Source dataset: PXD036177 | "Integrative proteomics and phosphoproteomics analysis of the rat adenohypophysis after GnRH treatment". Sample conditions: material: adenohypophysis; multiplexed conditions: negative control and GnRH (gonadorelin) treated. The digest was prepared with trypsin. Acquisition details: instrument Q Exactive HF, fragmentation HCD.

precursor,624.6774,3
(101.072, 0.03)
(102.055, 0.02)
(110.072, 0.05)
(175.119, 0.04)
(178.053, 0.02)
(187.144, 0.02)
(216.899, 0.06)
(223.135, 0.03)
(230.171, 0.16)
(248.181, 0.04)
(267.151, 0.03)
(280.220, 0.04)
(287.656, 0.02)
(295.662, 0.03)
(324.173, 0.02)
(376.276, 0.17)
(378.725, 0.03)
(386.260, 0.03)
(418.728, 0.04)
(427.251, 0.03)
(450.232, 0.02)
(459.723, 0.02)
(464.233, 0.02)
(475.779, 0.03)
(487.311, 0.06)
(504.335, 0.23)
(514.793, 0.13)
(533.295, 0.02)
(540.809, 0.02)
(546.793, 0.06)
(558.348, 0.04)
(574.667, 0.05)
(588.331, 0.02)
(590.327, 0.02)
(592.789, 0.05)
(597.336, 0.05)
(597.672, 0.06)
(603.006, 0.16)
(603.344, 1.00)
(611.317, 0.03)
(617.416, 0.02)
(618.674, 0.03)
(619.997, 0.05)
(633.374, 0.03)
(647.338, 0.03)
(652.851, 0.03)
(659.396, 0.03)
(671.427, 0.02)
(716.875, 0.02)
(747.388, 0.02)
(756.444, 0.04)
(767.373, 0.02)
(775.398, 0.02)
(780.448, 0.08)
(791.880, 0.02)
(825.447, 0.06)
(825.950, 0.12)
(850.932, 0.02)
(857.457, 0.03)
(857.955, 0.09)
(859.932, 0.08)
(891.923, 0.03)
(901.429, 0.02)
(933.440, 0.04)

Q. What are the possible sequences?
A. [TMT6plex]-K[TMT6plex]M[Oxidation]ENDFEQK[TMT6plex]
Certainty: 0.99
Also possible: nothing close

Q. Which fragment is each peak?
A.
101.072  immonium Q
102.055  immonium E
230.171  cleaved tag
376.276  y1+
487.311  y2-NH3+
504.335  y2+
546.793  b5++
603.344  prec-CH4SO+++
611.317  b6-H2O++
618.674  prec-H2O+++
633.374  y3+
780.448  y4+

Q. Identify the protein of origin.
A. Protein diaphanous homolog 1 (Diaph1, F1M775), residues 504 to 512; the same sequence is also encoded elsewhere (other genes: 1).

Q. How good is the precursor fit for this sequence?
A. The error is +1.9 ppm, given a calculated m/z of 624.6762.

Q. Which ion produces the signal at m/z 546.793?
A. Peak m/z 546.793 -> b5++: the first 5 residues (KMEND), charge 2+.